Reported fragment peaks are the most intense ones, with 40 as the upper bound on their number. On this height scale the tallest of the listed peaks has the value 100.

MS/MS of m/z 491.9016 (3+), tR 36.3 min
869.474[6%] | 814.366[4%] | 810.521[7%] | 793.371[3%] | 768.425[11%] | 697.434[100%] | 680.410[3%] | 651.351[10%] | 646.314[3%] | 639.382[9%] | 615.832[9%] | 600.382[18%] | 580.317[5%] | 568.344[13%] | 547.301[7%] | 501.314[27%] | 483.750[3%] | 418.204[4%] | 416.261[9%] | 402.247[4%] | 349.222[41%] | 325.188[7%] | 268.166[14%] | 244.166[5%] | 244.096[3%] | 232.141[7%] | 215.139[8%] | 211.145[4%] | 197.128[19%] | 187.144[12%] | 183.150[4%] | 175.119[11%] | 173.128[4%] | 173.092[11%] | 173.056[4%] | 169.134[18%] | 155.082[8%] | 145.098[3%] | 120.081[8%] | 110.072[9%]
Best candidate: QFNPGHFLDAN[Deamidated]GR, probability 50%; other, probability 50%
Measured neutral mass: 1472.683 Da
Peak labels:
m/z 175.119: y1
m/z 232.141: y2
m/z 418.204: y4
m/z 646.314: y6
m/z 793.371: y7
m/z 110.072: immonium H
m/z 120.081: immonium F

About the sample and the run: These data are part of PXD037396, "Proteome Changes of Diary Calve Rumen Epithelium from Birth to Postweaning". Sample organism: Bos taurus. Sample details: strain: Holstein; material: rumen epithelium. Peptides were produced with trypsin as the protease. Spectra were acquired by HCD fragmentation; the instrument was Q Exactive HF.